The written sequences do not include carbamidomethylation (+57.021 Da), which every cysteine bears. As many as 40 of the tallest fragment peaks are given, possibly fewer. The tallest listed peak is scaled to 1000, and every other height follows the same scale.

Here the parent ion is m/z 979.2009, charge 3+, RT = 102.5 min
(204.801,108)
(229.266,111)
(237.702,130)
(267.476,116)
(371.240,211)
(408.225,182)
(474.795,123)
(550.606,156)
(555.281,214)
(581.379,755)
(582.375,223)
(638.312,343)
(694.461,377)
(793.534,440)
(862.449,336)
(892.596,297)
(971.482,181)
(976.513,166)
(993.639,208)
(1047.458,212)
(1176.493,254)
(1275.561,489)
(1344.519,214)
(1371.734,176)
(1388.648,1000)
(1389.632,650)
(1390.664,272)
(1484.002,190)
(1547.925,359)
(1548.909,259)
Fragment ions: y3 371.240, PVTQE internal 555.281, y5 581.379, y6 694.461, y7 793.534, y8 892.596, y9 993.639, b10 1047.458, b11 1176.493, b12 1275.561, b13 1388.648, y14 1547.925
Putative IDs:
  [Gln->pyro-Glu]-QHLGQQGADEEVIPVTQETVVLPIPVR [90%]
PTMs: cyclisation to pyroglutamate on the N-terminus
Monoisotopic mass: 2934.5451 Da
Precursor error: +12.2 ppm
Share of listed intensity explained: 55%
Bonds covered: 10 of 26
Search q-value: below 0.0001
Measured neutral mass: 2934.581 Da
Order not fixed by the main ion series: Q1-E10, P14-E18, P23-I24, P25-R27

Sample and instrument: Derived from Mus musculus. The protease used was trypsin. Recorded with HCD fragmentation (instrument: Q Exactive).